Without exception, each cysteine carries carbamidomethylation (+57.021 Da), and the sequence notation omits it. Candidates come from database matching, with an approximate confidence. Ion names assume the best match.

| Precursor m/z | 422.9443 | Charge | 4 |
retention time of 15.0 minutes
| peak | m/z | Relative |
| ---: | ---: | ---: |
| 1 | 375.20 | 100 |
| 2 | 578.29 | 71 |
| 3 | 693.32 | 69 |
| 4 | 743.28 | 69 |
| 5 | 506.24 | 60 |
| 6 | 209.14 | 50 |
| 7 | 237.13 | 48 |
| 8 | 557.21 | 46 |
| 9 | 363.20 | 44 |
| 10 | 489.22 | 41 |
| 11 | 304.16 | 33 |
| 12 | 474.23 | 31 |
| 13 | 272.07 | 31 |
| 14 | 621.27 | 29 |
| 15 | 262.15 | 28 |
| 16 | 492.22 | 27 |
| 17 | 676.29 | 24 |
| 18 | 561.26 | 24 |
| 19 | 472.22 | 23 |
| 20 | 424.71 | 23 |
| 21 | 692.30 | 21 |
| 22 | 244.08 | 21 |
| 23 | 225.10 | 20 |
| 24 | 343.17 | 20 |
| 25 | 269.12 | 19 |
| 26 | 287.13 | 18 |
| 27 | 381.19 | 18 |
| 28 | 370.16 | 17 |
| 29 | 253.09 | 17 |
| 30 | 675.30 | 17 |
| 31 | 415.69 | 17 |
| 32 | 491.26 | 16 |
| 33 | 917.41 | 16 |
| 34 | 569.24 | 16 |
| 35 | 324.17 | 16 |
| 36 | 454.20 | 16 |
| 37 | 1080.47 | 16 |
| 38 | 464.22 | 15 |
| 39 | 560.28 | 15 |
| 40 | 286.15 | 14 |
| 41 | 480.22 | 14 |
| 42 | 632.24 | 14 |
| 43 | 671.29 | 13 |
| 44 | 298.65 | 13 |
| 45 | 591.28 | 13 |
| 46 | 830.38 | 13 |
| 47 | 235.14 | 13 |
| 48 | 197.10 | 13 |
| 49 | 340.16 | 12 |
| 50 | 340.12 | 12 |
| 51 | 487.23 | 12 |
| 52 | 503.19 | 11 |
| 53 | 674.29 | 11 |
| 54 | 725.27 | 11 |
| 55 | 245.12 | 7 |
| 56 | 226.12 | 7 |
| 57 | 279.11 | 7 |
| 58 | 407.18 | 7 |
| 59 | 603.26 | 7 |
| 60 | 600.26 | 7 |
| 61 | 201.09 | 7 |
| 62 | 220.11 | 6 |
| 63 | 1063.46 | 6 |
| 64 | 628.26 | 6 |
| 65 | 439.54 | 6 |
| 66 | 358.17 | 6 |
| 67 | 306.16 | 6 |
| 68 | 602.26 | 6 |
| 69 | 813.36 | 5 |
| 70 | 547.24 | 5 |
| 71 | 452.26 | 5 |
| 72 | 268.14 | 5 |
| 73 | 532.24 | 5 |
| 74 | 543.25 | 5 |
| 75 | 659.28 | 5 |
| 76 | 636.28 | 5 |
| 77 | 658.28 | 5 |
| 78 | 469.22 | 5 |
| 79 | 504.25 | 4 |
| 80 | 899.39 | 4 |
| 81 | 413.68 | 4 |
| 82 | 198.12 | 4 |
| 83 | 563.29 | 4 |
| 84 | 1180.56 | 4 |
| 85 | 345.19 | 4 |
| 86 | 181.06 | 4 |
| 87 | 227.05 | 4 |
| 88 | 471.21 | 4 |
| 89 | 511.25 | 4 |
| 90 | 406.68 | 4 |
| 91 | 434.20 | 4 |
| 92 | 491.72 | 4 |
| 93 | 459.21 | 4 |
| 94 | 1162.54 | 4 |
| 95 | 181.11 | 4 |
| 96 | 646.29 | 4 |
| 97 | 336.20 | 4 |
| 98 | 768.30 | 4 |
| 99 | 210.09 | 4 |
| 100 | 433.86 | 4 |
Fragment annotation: {"262.15": "y2", "363.20": "y3", "491.26": "y4", "578.29": "y5", "693.32": "y6", "830.38": "y7", "415.69": "y7²⁺", "917.41": "y8", "459.21": "y8²⁺", "1080.47": "y9", "439.54": "y11³⁺", "245.12": "y2-NH3", "345.19": "y3-H2O", "474.23": "y4-NH3", "560.28": "y5-H2O", "561.26": "y5-NH3", "675.30": "y6-H2O", "676.29": "y6-NH3", "406.68": "y7-H2O²⁺", "407.18": "y7-NH3²⁺", "899.39": "y8-H2O", "492.22": "b5-H2O", "547.24": "b10-H2O²⁺", "306.16": "int(SVH-H2O)", "324.17": "int(SVH)", "336.20": "int(VHV)", "340.12": "int(SHD)", "381.19": "int(GSVH)", "487.23": "int(HVYS)", "503.19": "int(YSHD)"}
Potential peptides: {"EGSVHVYSHDSQTSR": "almost certain, 99%"}
Modified residues: none
Share of listed intensity explained: 34%
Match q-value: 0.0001
Protein match: Cilia- and flagella-associated protein 43 (LMXM_30_3150, E9B2B6)
Precursor neutral mass: 1687.748 Da
Order not fixed by the main ion series: E1-V4, H5-V6, S14-R15
Probably mixed in: ECERADMAER (3+, m/z 422.84): y2 304.16, y3 375.20, y4 506.24, y5 621.27, y6 692.30

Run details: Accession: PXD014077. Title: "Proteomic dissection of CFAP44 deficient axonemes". Sample species: Leishmania mexicana MHOM/GT/2001/U1103. Experimental condition: strain: MHOM/GT/2001/U1103 Cas9 T7; material: flagellar skeletons (axonemes) of promastigotes; genotype: parental (Cas9 T7); extract: detergent- and salt-insoluble flagellar skeleton fraction. Proteins were digested with trypsin. Instrument = Q Exactive; fragmentation = HCD.